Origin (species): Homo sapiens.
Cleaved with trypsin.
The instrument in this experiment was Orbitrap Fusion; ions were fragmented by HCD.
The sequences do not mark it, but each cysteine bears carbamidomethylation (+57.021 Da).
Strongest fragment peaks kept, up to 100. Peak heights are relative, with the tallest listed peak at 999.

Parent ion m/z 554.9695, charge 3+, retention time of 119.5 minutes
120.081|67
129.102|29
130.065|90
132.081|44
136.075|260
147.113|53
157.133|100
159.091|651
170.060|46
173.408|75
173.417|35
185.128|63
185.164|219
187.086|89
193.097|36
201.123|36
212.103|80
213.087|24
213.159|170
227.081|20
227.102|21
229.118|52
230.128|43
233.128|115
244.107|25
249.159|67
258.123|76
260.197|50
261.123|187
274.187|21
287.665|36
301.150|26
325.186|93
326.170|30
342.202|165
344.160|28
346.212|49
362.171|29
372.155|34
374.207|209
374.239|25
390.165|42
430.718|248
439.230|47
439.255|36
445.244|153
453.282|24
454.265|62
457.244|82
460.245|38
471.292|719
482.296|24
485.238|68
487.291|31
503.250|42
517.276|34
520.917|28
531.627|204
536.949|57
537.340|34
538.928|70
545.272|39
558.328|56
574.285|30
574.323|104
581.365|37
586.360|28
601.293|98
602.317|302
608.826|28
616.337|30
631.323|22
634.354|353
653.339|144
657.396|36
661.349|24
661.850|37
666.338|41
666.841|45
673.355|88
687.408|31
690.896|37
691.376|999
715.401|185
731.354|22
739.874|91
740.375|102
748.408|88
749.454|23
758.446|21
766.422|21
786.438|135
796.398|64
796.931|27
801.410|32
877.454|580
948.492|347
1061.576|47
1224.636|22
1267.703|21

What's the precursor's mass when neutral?
1661.887 Da = 3 × (m/z − 1.00728).

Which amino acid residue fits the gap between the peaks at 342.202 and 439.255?
Between the peaks lies a gap of 97.053, matching proline (P), for which the residue mass is 97.053.

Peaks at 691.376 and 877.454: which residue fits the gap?
The spacing comes out at 186.078. That corresponds to tryptophan (W), residue mass 186.079.

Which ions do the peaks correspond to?
691.376 → y6
471.292 → y4
159.091 → W immonium
877.454 → y7
634.354 → y5
948.492 → y8
602.317 → b5
136.075 → Y immonium
430.718 → y7-NH3++
185.164 → a2
374.207 → int PYI
261.123 → int PY
715.401 → b6
213.159 → b2
342.202 → b3
445.244 → int PYIA
786.438 → b7
233.128 → int PY-CO
574.323 → a5
157.133 → int IA-CO
325.186 → int PNL
212.103 → int PN
258.123 → int AW
185.128 → int IA
454.265 → y4-NH3
147.113 → y1
229.118 → int VE
260.197 → y2
439.230 → y7++
1061.576 → y9
230.128 → int AW-CO
503.250 → int EPYI
390.165 → int EPY
661.850 → y11++ iso1
201.123 → int VE-CO
439.255 → b4
372.155 → int EPY-H2O
517.276 → y13+++
687.408 → a6
326.170 → int VEP
129.102 → y1-H2O
374.239 → y3
244.107 → int WG
661.349 → y11++
453.282 → y4-H2O
1224.636 → y10
631.323 → int PYIAW
227.102 → int EP
758.446 → a7

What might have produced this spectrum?
1. IVEPYIAWGYPNLK	firm, 99%